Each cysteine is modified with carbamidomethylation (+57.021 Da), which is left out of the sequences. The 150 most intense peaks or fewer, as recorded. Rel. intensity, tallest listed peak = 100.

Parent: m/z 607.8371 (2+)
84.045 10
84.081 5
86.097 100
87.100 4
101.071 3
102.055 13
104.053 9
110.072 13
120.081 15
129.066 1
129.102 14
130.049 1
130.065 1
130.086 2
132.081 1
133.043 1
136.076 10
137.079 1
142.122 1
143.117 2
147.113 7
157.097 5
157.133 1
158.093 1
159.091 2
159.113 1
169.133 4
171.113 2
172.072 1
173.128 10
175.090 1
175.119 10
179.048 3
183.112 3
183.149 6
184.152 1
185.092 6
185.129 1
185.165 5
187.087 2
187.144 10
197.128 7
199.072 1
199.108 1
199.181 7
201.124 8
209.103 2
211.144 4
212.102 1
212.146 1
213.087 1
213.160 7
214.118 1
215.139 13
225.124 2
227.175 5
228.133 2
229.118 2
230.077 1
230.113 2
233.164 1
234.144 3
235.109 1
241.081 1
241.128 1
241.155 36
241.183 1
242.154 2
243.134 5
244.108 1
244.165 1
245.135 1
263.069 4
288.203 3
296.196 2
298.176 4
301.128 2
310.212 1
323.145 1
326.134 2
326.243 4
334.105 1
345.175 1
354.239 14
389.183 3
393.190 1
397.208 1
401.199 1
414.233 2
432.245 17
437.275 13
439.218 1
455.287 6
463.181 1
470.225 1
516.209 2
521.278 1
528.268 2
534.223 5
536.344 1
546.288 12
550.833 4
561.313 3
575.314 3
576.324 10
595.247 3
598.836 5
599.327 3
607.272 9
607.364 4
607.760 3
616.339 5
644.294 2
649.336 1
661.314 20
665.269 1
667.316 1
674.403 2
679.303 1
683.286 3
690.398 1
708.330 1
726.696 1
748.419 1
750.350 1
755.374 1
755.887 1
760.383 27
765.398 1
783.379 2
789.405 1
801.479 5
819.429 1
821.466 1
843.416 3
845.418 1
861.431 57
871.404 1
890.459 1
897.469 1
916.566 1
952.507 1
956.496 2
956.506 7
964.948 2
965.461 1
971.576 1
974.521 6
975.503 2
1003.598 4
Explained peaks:
Imm-K-NH3 84.081
Imm-L/I 86.097
Imm-L/I M+1 87.100
y1-H2O 129.102
y1-NH3 130.086
y1 147.113
int PT-CO 171.113
int TV-CO 173.128
int TV-H2O 183.112
int LT-CO 187.144
int LT-H2O 197.128
int PT 199.108
int LL-CO 199.181
int TV 201.124
int NP 212.102
a2 213.160
int LT 215.139
int LL 227.175
int DN 230.077
y2 234.144
b2 241.155
a3 326.243
b3 354.239
y4-H2O 414.233
y4 432.245
b4-H2O 437.275
b4 455.287
b5-H2O 536.344
y5 546.288
prec-NH3²⁺ 599.327
y6-NH3 644.294
y6 661.314
y7 760.383
y8-H2O 843.416
y8 861.431
y9-H2O 956.506
y9 974.521
Likeliest peptide: (fo)-VLLTVDNPTSK
Assignment confidence: fairly confident
Error: +3.5 ppm
Intensity explained: 60%
Bonds covered: 8 of 10
Observed mass: 1213.660 Da

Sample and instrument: Organism(s): Arabidopsis thaliana. The sample: strain: Col-0; material: root; treatment: biotin 150 µM, 1 h; extract: streptavidin pull-down of biotinylated proteins. Protease: trypsin. Acquired on Q Exactive HF. Multiply charged fragments may be listed at their singly charged m/z, since the data were charge-deconvoluted.